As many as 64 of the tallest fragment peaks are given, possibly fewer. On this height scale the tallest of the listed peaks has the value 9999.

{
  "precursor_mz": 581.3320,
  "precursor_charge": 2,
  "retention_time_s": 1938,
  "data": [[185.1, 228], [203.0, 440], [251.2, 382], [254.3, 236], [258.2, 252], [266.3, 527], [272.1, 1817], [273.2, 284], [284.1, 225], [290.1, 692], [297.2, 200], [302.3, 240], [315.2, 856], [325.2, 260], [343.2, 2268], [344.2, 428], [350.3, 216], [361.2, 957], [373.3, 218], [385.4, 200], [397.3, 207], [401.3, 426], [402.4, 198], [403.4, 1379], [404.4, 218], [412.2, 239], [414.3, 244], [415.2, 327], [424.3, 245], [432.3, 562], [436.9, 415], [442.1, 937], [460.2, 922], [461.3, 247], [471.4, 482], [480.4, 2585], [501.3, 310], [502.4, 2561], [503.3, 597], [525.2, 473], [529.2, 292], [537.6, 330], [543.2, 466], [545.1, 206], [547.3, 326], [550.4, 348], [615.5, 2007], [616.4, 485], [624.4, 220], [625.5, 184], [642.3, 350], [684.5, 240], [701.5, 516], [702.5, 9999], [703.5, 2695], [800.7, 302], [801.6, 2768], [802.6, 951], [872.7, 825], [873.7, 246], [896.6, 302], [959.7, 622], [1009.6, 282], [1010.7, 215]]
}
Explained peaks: y2 +LK(+6) at 266.3, y3 +H at 403.4, y4 +V at 502.4, y5 +I at 615.5, y6 +S at 702.5, y7 +V at 801.6, y7(2+) at 401.3, y8 +A at 872.7, y9 +S at 959.7, y9(2+) at 480.4, b2 +SD at 203.0, b3 +S at 290.1, b4 +A at 361.2, b5 +V at 460.2, b6 +S at 547.3, b9 +IVH at 896.6, b10 +L at 1009.6, y3-H2O at 385.4, y6-H2O at 684.5, b2-H2O at 185.1, b3-H2O at 272.1, b4-H2O at 343.2, b5-H2O at 442.1, b7-H2O at 642.3, a5 at 432.3, y3 isotope at 404.4, b5 isotope at 461.3, y4 isotope at 503.3, y5 isotope at 616.4, y6 isotope at 703.5, y7 isotope at 802.6, y8 isotope at 873.7, b10 isotope at 1010.7
Candidate: SDSAVSIVHLK(+6)
ID confidence: 99%
Not ruled out: n/a
Modified residues: a heavy SILAC label on K11; Elemental formula: C44[13C]6H86N14O17; Share of listed intensity explained: 80%; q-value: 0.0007; Protein: Glycerol-3-phosphate dehydrogenase [NAD(+)] 2, mitochondrial (GPD2, P41911); Observed mass: 1160.649 Da

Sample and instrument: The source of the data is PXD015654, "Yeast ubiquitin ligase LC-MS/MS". Organism: Saccharomyces cerevisiae. SILAC light/heavy Lys/Arg cultures mixed 1:1, glass-bead lysis under denaturing conditions, Ni-NTA enrichment of ubiquitin conjugates, 10% SDS-PAGE gel slices, in-gel trypsin digestion; LC-MS/MS on LTQ Orbitrap Velos. Sample conditions: material: cells; medium: synthetic complete medium (SILAC light/heavy); time: early logarithmic phase. Proteolysis: trypsin. Instrument = LTQ Orbitrap Velos; fragmentation = CID. Fragment masses are of low resolution, good to about 0.5 m/z.